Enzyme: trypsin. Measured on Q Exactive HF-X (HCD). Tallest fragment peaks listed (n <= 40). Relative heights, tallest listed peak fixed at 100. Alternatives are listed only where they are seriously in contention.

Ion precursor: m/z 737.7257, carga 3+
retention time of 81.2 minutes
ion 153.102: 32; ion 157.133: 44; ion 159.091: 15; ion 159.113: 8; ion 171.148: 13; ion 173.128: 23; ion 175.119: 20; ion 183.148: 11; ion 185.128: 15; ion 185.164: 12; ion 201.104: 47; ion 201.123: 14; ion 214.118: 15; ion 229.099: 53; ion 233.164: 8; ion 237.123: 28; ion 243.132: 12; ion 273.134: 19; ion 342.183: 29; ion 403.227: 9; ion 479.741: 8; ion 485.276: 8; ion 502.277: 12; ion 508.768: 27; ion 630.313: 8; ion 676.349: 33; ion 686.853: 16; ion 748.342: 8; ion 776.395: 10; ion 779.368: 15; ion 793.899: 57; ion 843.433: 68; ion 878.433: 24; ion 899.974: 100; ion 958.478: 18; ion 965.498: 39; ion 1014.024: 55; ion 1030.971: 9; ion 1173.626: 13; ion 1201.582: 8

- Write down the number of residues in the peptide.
  19 residues in total.

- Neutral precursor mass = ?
  It is 2210.155 Da, since (m/z − 1.00728) × 3 gives that value.

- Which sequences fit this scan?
  AIPMLVDVLQDTRQEPMVR (confidence 0.99)

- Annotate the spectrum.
  175.119 y1, 502.277 y4, 508.768 y8++, 630.313 y10++, 686.853 y11++, 793.899 y13++, 843.433 y14++, 899.974 y15++, 965.498 y16++, 1014.024 y17++, 676.349 y17+++, 185.128 b2, 243.132 y4-NH3++, 157.133 a2, 201.104 int PM-CO, 229.099 int PM, 342.183 int IPM